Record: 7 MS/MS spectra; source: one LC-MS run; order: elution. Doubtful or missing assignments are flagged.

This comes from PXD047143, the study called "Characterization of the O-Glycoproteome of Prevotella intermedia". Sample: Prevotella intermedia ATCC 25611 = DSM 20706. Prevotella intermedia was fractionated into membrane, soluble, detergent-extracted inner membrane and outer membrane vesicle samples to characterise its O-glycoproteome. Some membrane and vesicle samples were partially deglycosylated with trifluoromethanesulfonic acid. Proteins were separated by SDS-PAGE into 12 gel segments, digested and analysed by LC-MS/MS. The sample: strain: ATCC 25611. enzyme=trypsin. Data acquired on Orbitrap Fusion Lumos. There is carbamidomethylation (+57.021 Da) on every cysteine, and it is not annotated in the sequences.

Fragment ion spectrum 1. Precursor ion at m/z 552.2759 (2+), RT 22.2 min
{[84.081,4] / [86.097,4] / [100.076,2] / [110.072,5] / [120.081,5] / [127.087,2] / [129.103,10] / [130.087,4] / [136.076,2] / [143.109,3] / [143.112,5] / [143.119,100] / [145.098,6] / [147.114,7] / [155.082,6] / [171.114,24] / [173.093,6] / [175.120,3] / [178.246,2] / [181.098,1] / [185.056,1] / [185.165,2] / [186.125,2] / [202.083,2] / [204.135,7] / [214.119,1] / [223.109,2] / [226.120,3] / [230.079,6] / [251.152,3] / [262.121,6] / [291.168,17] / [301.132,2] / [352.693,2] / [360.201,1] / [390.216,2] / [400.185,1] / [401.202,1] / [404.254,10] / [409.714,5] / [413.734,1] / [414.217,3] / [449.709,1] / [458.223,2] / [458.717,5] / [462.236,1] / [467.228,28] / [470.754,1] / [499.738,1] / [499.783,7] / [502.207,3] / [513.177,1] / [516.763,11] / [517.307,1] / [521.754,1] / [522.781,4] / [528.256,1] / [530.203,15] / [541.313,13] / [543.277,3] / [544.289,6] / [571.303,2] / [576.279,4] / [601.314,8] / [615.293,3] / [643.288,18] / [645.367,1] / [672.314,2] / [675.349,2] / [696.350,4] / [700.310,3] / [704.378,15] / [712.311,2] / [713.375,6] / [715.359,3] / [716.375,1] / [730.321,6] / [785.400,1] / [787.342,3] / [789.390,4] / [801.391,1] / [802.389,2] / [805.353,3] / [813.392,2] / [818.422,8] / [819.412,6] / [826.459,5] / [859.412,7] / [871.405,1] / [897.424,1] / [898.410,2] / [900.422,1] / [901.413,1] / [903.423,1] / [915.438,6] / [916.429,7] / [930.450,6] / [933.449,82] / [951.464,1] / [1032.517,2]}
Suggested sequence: AVN[Deamidated]NYHISGK
Probability correct: 90%
Alternative assignments: AVNN[Deamidated]YHISGK [5%]
The fragments leave the site open.
Calculated monoisotopic mass: 1102.5407 Da; Precursor neutral mass: 1102.537 Da; Residues the ladder does not order: none
Ions assigned, assuming the first:
84.081  imm(K-NH3)
86.097  imm(L/I)
110.072  imm(H)
129.103  y1-H2O
130.087  y1-NH3
136.076  imm(Y)
143.119  a2
147.114  y1
171.114  b2
186.125  y2-H2O
202.083  int(N[Deamidated]N-CO)
204.135  y2
230.079  int(N[Deamidated]N)
251.152  int(HI)
291.168  y3
301.132  int(YH)
352.693  y6 2+
400.185  b4
401.202  y7-NH3 2+
404.254  y4
409.714  y7 2+
414.217  int(YHI)
458.223  y8-H2O 2+
458.717  y8-NH3 2+
467.228  y8 2+
516.763  y9 2+
530.203  int(N[Deamidated]NYH)
541.313  y5
543.277  precursor-H2O 2+
672.314  a6
700.310  b6
704.378  y6
785.400  a7
801.391  y7-NH3
813.392  b7
818.422  y7
900.422  b8
915.438  y8-H2O
916.429  y8-NH3
933.449  y8
1032.517  y9

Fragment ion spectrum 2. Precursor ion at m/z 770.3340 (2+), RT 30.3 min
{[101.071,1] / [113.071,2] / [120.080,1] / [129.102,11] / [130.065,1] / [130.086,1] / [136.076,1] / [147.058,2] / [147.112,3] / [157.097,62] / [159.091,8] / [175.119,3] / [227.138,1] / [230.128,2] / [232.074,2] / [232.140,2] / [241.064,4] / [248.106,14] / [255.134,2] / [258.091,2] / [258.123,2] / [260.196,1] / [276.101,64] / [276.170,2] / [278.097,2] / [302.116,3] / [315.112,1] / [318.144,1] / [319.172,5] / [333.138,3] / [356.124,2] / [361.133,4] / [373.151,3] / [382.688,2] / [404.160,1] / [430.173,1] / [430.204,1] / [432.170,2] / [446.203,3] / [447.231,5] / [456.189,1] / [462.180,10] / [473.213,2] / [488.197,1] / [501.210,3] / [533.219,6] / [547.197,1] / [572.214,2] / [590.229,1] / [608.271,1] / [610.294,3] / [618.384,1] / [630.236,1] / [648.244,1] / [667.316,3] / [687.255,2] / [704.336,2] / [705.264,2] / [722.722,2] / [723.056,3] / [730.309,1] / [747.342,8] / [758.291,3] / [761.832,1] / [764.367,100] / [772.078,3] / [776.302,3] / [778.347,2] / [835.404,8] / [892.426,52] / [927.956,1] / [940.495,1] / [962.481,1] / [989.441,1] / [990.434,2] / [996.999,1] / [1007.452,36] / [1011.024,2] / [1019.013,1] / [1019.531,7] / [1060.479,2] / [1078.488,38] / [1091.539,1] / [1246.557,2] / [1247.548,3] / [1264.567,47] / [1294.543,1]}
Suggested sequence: [Carbamyl]-TMWADGAPGYQSGR
Probability correct: 65%
Precursor neutral mass: 1538.653 Da
Ions assigned:
101.071  imm(Q)
136.076  imm(Y)
159.091  imm(W)
175.119  y1
230.128  int(WA-CO)
232.140  y2
248.106  a2
258.091  b2-H2O
258.123  int(WA)
276.101  b2
318.144  int(PGY)
319.172  y3
373.151  int(WAD)
382.688  y7 2+
430.173  int(WADG)
430.204  y4-NH3
446.203  int(PGYQ)
447.231  y4
462.180  b3
533.219  b4
610.294  y5
630.236  b5-H2O
648.244  b5
667.316  y6
687.255  b6-H2O
705.264  b6
747.342  y7-NH3
758.291  b7-H2O
764.367  y7
776.302  b7
835.404  y8
892.426  y9
989.441  y10-H2O
990.434  y10-NH3
1007.452  y10
1060.479  y11-H2O
1078.488  y11
1246.557  y12-H2O
1247.548  y12-NH3
1264.567  y12

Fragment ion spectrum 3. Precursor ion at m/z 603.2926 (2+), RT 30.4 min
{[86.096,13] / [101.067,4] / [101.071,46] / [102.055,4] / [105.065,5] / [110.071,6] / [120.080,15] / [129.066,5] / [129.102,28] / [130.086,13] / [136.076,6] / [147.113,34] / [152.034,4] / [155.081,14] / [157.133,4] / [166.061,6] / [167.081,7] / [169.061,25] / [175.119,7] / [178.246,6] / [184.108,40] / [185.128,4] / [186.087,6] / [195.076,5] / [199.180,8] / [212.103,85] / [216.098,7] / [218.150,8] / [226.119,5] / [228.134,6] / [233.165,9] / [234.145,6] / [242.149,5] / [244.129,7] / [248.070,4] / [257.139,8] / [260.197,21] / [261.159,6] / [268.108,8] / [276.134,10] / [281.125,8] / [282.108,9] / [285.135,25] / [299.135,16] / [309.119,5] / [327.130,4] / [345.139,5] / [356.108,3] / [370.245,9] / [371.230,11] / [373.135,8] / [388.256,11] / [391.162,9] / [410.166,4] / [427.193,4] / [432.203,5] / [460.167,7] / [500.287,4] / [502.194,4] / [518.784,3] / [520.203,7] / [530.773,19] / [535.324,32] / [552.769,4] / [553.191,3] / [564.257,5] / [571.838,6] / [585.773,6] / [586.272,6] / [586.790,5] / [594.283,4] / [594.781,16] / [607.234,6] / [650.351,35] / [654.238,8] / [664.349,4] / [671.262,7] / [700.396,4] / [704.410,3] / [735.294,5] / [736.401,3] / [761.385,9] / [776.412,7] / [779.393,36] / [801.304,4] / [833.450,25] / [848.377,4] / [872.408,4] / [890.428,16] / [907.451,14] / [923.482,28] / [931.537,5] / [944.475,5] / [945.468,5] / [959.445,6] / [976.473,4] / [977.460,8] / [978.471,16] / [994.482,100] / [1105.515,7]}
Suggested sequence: [Delta:H(2)C(2)]-GQSQEDFQLK
Probability correct: 75%
Precursor neutral mass: 1204.571 Da
Ions assigned:
86.096  imm(L/I)
101.071  imm(Q)
102.055  imm(E)
120.080  imm(F)
129.102  y1-H2O
130.086  y1-NH3
147.113  y1
184.108  a2
195.076  b2-NH3
212.103  b2
216.098  int(QS)
242.149  int(QL)
260.197  y2
276.134  int(FQ)
281.125  b3-H2O
282.108  b3-NH3
299.135  b3
327.130  int(SQE-H2O)
345.139  int(SQE)
370.245  y3-H2O
371.230  y3-NH3
373.135  int(QED)
388.256  y3
391.162  int(DFQ)
410.166  b4-NH3
427.193  b4
460.167  int(SQED)
520.203  int(QEDF)
535.324  y4
552.769  y9-H2O 2+
594.283  precursor-H2O 2+
594.781  precursor-NH3 2+
650.351  y5
654.238  b6-NH3
671.262  b6
761.385  y6-H2O
779.393  y6
801.304  b7-NH3
890.428  y7-NH3
907.451  y7
976.473  y8-H2O
977.460  y8-NH3
994.482  y8
1105.515  y9-NH3

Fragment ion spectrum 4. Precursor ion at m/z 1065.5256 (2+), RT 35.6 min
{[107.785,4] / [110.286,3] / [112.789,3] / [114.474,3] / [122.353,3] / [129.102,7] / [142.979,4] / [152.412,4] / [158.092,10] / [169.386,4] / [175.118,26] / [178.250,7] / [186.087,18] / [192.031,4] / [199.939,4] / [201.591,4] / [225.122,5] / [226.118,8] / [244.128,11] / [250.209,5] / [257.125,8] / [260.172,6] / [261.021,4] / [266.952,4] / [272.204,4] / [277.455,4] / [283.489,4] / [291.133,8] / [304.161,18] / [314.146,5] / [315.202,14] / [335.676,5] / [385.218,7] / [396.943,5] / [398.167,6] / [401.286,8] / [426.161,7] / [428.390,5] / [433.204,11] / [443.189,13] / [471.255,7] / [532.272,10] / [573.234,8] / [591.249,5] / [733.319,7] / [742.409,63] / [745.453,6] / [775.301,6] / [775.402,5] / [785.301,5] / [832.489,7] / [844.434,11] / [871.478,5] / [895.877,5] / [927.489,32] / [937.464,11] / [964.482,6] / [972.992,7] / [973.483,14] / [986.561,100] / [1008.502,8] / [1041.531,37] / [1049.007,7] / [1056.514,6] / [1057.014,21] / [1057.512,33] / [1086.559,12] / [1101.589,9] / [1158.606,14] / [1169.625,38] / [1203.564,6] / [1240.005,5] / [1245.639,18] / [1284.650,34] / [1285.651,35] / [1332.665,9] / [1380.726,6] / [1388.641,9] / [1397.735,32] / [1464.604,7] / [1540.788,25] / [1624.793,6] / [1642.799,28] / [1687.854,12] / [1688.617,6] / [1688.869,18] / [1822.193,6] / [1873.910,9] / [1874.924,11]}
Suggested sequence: NAAGEFE[Methyl]LDKNGQPIVEER
Probability correct: 90%
Calculated monoisotopic mass: 2129.0389 Da; Precursor neutral mass: 2129.037 Da; Residues the ladder does not order: G12-Q13, P14-I15
Ions assigned:
158.092  a2
175.118  y1
186.087  b2
226.118  int(QP)
244.128  int(DK)
257.125  b3
291.133  int(FE[Methyl])
304.161  y2
314.146  b4
426.161  b5-NH3
433.204  y3
443.189  b5
471.255  int(LDKN)
532.272  y4
573.234  b6-NH3
733.319  b7
742.409  y6
844.434  y14 2+
927.489  y8
937.464  y16 2+
964.482  y17-NH3 2+
972.992  y17 2+
1008.502  y18 2+
1041.531  y9
1056.514  precursor-H2O 2+
1057.014  precursor-NH3 2+
1057.512  precursor-NH3 2+ M+1
1169.625  y10
1203.564  b11
1284.650  y11
1285.651  y11 M+1
1388.641  b13
1397.735  y12
1540.788  y13
1687.854  y14
1688.869  y14 M+1
1873.910  y16
1874.924  y16 M+1

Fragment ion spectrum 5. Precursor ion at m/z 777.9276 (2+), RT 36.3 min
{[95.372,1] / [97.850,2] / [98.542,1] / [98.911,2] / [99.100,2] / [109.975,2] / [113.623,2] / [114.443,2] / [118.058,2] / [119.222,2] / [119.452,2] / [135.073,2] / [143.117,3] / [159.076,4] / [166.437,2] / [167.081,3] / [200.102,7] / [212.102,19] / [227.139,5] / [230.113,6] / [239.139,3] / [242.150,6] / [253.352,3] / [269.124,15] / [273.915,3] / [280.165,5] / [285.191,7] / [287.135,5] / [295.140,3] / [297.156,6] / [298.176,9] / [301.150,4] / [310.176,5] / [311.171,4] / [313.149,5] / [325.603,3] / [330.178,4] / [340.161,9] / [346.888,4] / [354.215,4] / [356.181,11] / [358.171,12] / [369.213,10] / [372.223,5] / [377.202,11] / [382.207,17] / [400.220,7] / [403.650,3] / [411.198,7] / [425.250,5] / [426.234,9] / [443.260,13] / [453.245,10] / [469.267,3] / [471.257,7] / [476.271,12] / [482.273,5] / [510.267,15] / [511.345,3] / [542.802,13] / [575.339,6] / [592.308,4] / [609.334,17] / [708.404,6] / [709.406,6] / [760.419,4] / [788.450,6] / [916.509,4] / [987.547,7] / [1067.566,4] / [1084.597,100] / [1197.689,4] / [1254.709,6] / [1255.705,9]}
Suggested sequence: ASAAGLPAQNVVVSE[Methyl]K
Probability correct: 85%
Calculated monoisotopic mass: 1553.8413 Da; Precursor neutral mass: 1553.841 Da; Residues the ladder does not order: A1-S2, N10-V11, S14-K16
Ions assigned:
159.076  b2
200.102  int(AQ)
212.102  b3-H2O
230.113  b3
242.150  int(AGL)
287.135  int(SAAG)
297.156  int(PAQ)
301.150  b4
330.178  a5
340.161  b5-H2O
358.171  b5
377.202  y3
411.198  int(PAQN)
443.260  a6
453.245  b6-H2O
471.257  b6
476.271  y4
510.267  int(PAQNV)
542.802  y10 2+
575.339  y5
609.334  int(PAQNVV)
788.450  y7
916.509  y8
987.547  y9
1067.566  y10-NH3
1084.597  y10
1197.689  y11
1254.709  y12
1255.705  y12 M+1

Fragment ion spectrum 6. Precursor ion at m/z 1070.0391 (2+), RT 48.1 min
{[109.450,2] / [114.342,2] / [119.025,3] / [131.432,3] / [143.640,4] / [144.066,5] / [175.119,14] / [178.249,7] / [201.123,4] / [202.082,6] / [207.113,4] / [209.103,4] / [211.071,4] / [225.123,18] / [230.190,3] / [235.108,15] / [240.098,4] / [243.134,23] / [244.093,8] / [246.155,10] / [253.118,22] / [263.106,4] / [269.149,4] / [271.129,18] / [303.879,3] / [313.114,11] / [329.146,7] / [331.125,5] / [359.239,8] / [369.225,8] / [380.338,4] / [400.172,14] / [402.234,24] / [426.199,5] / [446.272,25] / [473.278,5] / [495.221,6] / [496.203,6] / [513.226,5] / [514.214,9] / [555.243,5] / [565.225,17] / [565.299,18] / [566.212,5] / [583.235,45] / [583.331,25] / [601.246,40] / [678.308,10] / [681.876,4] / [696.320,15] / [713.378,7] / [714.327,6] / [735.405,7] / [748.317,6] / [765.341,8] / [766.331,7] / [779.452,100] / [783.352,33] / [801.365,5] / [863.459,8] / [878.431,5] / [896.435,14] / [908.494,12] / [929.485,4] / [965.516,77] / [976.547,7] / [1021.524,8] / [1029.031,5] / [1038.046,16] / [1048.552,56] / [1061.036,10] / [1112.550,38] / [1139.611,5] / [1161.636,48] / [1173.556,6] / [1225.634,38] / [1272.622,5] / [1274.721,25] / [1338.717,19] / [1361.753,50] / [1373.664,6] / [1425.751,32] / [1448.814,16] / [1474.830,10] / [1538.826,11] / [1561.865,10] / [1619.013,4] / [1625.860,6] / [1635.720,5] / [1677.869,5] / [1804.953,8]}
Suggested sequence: [Formyl]-EIENSLSLLM[Oxidation]GEPVHSIAR
Probability correct: 85%
Calculated monoisotopic mass: 2138.0678 Da; Precursor neutral mass: 2138.064 Da; Residues the ladder does not order: E1-I2, P13-V14
Ions assigned:
175.119  y1
201.123  int(SL)
202.082  int(NS)
243.134  a2
244.093  int(EN)
246.155  y2
253.118  b2-H2O
271.129  b2
313.114  int(ENS-H2O)
331.125  int(ENS)
359.239  y3
400.172  b3
446.272  y4
496.203  b4-H2O
514.214  b4
583.235  b5-H2O
583.331  y5
601.246  b5
696.320  b6-H2O
713.378  y13 2+
714.327  b6
779.452  y7
783.352  b7-H2O
801.365  b7
896.435  b8-H2O
908.494  y8
965.516  y9
1038.046  precursor-CH4SO 2+
1048.552  y10-CH4SO
1061.036  precursor-H2O 2+
1112.550  y10
1161.636  y11-CH4SO
1225.634  y11
1274.721  y12-CH4SO
1338.717  y12
1361.753  y13-CH4SO
1425.751  y13
1474.830  y14-CH4SO
1538.826  y14
1561.865  y15-CH4SO
1625.860  y15
1804.953  y17-CH4SO

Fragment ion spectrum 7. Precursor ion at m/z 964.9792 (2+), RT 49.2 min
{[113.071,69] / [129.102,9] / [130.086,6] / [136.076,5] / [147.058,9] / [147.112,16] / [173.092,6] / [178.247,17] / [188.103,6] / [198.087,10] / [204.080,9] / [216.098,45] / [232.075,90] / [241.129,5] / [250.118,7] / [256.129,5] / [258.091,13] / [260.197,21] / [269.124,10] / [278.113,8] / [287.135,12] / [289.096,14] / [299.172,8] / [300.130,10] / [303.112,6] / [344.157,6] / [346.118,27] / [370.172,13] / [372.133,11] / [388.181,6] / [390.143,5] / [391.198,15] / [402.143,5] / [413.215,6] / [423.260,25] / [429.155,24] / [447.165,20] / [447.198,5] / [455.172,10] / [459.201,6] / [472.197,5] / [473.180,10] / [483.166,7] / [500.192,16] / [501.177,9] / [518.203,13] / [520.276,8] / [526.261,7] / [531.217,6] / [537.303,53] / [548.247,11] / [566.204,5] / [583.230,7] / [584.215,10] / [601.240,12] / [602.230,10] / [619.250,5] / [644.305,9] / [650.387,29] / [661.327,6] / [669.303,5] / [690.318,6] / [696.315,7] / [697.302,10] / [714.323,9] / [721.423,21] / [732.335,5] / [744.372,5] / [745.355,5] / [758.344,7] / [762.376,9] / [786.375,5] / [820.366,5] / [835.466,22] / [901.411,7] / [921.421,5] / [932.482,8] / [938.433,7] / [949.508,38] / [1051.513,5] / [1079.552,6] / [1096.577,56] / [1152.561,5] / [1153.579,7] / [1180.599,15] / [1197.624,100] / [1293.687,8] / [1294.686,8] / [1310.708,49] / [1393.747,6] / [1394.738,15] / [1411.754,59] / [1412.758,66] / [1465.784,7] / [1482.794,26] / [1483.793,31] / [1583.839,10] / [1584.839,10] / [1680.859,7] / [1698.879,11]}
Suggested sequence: [Carbamyl]-GMNTATLTFNNALNYLK
Probability correct: 55%
Precursor neutral mass: 1927.944 Da
Ions assigned:
129.102  y1-H2O
130.086  y1-NH3
136.076  imm(Y)
147.112  y1
173.092  int(TA)
188.103  int(NT-CO)
198.087  int(NT-H2O)
204.080  a2
216.098  int(NT)
232.075  b2
250.118  int(NY-CO)
260.197  y2
269.124  int(NTA-H2O)
278.113  int(NY)
287.135  int(NTA)
299.172  int(NAL)
300.130  int(NNA)
346.118  b3
388.181  int(NTAT)
391.198  int(LNY)
413.215  int(NNAL)
423.260  y3
429.155  b4-H2O
447.165  b4
447.198  int(FNNA)
500.192  b5-H2O
501.177  b5-NH3
518.203  b5
520.276  y4-NH3
537.303  y4
601.240  b6-H2O
619.250  b6
650.387  y5
714.323  b7-H2O
721.423  y6
732.335  b7
835.466  y7
932.482  y8-NH3
949.508  y8
1079.552  y9-NH3
1096.577  y9
1180.599  y10-NH3
1197.624  y10
1293.687  y11-NH3
1294.686  y11-NH3 M+1
1310.708  y11
1393.747  y12-H2O
1394.738  y12-NH3
1411.754  y12
1412.758  y12 M+1
1482.794  y13
1483.793  y13 M+1
1583.839  y14
1584.839  y14 M+1
1680.859  y15-NH3